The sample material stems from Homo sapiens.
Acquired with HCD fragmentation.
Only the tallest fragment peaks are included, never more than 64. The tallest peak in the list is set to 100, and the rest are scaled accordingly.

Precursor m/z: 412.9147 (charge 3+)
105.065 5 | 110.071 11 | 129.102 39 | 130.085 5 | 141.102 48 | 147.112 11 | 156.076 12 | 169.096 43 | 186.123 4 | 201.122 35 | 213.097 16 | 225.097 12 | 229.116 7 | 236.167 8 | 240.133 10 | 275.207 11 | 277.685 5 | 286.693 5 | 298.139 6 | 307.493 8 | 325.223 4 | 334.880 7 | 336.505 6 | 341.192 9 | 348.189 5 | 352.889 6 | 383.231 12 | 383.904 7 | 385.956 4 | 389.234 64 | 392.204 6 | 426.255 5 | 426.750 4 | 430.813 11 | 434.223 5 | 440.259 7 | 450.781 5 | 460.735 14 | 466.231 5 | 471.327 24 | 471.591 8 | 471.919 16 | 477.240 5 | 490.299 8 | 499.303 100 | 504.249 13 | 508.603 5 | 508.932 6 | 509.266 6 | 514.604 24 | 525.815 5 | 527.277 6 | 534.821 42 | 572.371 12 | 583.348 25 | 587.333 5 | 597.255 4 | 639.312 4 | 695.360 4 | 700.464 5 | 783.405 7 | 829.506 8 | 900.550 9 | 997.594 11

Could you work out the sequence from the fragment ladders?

Neutral precursor mass: 1235.722 Da, from m/z 412.9147 at charge 3+.

Beginning at water plus a proton (19.018), read the y ions from the C-terminus:
y1 147.112: +128.094 = K
y2 275.207: +128.095 = K
y4 471.327: +196.120 = a gap, perhaps P + V
y5 572.371: +101.044 = T
y6 700.464: +128.093 = K
y7 829.506: +129.042 = E
y8 900.550: +71.044 = A
y9 997.594: +97.044 = P
From the last y ion to the intact peptide (MH+): 239.14 = an open gap

For the b series, read from the N-terminus and start from a proton (1.007):
b2 169.096: +168.089 = a gap, perhaps A + P
b3 240.133: +71.037 = A

Together the steps give [168.089 Da]APAEKT[196.120 Da]KK, with each open stretch written as its mass.

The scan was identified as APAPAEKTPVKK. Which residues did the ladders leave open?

AP accounts for the 168.089 gap (calc. 168.090).
PV accounts for the 196.120 gap (calc. 196.121).
Its calculated mass is 1235.724 Da, and the precursor gives 1235.722.

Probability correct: 99%
Assignments: 129.102 (y1-H2O) | 130.085 (y1-NH3) | 141.102 (a2) | 147.112 (y1) | 169.096 (b2) | 236.167 (y4++) | 240.133 (b3) | 275.207 (y2) | 277.685 (y5-H2O++) | 286.693 (y5++) | 298.139 (internal PAE) | 325.223 (internal PVK) | 389.234 (y11+++) | 450.781 (y8++) | 471.327 (y4) | 490.299 (y9-H2O++) | 499.303 (y9++) | 525.815 (y10-H2O++) | 527.277 (internal PAEKT) | 534.821 (y10++) | 572.371 (y5) | 583.348 (y11++) | 700.464 (y6) | 829.506 (y7) | 900.550 (y8) | 997.594 (y9)